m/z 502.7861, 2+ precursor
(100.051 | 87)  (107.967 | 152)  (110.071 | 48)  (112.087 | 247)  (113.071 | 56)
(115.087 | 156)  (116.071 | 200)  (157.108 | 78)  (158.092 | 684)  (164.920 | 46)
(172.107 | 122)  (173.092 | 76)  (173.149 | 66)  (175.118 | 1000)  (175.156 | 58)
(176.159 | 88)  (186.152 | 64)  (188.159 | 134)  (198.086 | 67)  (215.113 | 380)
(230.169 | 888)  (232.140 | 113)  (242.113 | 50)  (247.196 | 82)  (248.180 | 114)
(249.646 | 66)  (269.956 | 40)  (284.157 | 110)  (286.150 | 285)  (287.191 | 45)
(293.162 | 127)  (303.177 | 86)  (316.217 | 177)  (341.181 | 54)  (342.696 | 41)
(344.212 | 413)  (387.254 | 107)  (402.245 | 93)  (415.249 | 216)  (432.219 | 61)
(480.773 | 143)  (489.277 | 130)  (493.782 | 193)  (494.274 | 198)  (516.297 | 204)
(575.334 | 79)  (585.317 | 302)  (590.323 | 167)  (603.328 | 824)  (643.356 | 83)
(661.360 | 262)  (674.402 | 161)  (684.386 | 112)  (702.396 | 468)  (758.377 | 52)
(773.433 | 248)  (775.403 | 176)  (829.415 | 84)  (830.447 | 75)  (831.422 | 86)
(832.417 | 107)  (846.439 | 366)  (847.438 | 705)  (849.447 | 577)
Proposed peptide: (tmt)-NATSVAGR (confident)
PTMs: a TMT 6/10/11-plex tag on the N-terminus
Molecular formula: C38[13C]4H74N13[15N]O14
Theoretical neutral mass: 1003.5613 Da
Bonds covered: 7 of 7
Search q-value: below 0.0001
Protein: ATPase family AAA domain-containing protein 3A (Atad3a, Q925I1)
Order not fixed by the main ion series: none
Fragment annotation:
m/z 112.09: Imm-R-NH3
m/z 157.11: y1-H2O
m/z 158.09: y1-NH3
m/z 173.09: internal AT
m/z 175.12: y1
m/z 215.11: y2-NH3
m/z 230.17: whole tag
m/z 232.14: y2
m/z 286.15: y3-NH3
m/z 303.18: y3
m/z 316.22: a1
m/z 344.21: b1
m/z 387.25: a2
m/z 402.25: y4
m/z 415.25: b2
m/z 489.28: y5
m/z 493.78: prec-H2O^2+
m/z 494.27: prec-NH3^2+
m/z 516.30: b3
m/z 575.33: a4
m/z 585.32: b4-H2O
m/z 590.32: y6
m/z 603.33: b4
m/z 643.36: y7-H2O
m/z 661.36: y7
m/z 674.40: a5
m/z 684.39: b5-H2O
m/z 702.40: b5
m/z 773.43: b6
m/z 830.45: b7

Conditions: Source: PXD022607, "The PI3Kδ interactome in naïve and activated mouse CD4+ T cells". The sample analysed here came from Mus musculus. Sample details: material: CD4+ T cell blasts; extract: streptavidin affinity purification; mixed: p110δ-AviTag vs control pull-down, unstimulated vs TCR-stimulated. Protein digestion was performed with trypsin. Mass spectrometer Q Exactive Plus, fragmentation HCD.